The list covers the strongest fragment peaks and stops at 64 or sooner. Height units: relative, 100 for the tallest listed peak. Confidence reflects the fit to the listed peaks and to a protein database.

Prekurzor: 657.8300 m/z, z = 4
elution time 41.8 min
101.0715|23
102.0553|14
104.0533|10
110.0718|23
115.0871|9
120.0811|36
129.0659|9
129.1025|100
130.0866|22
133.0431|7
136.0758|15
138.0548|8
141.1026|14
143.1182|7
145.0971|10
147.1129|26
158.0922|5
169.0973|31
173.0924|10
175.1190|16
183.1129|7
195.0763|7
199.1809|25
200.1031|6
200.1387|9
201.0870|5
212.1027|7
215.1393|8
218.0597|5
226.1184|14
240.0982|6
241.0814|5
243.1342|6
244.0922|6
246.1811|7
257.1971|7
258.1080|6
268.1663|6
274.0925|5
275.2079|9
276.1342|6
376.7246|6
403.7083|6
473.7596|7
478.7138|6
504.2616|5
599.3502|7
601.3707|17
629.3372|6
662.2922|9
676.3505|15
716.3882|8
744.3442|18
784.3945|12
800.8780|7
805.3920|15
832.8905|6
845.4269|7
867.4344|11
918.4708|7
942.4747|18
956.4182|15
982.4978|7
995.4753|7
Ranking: {"KKDQVTAQEIFQDN[Deamidated]HEDGPTAKK": "50%", "KKDQVTAQEIFQ[Deamidated]DNHEDGPTAKK": "40%"}
Too few site-determining ions to place the modification firmly.
Taxon: Homo sapiens
Fragment assignments (best match):
immonium Q 101.07
immonium E 102.06
immonium H 110.07
immonium F 120.08
b2^2 129.10
y1-NH3 130.09
y1 147.11
b2 257.20
y2 275.21
b5 599.35
y6 601.37
y12-NH3^2 662.29
y7 716.39
y13^2 744.34
y14^2 800.88
y8 845.43
y9 982.50

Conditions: The biological source of the sample is Homo sapiens. Experimental condition: material: peripheral blood mononuclear cells; treatment: untreated control; extract: cytoplasmic proteins; method: LC-MS/MS, Q Exactive. Peptides were generated by digestion with trypsin. Ion dissociation was performed by HCD.